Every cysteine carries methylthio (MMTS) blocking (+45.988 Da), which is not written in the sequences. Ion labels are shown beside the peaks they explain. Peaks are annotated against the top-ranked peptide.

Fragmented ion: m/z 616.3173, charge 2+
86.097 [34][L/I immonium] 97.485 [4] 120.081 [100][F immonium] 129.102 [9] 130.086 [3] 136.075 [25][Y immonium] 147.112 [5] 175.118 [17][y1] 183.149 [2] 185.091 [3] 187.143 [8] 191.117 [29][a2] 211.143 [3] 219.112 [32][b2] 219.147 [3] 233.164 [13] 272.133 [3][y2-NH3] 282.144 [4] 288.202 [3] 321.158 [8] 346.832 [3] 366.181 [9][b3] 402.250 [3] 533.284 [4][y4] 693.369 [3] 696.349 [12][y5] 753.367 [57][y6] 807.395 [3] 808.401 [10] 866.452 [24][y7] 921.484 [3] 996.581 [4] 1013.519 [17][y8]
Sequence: AFFLGYMINR 99%
Chemical formula: C59H86N14O13S; Calculated monoisotopic mass: 1230.6219 Da; Precursor error: -1.5 ppm; Intensity explained: 79%; Backbone bonds with an ion: 6 of 9; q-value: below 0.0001; Protein: DNA-directed RNA polymerase II subunit RPB2 (RPB2, P08518); Species: Saccharomyces cerevisiae; Observed mass: 1230.620 Da; Order taken from the database: A1-F2, M7-N9

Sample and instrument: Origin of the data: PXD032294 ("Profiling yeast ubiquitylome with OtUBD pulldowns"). The sample was prepared from Saccharomyces cerevisiae. Sample conditions: material: whole cell lysate, affinity pulldown eluate; medium: YPD; time: mid-exponential phase. The digest was prepared with trypsin. Measurements were performed with Q Exactive as the instrument.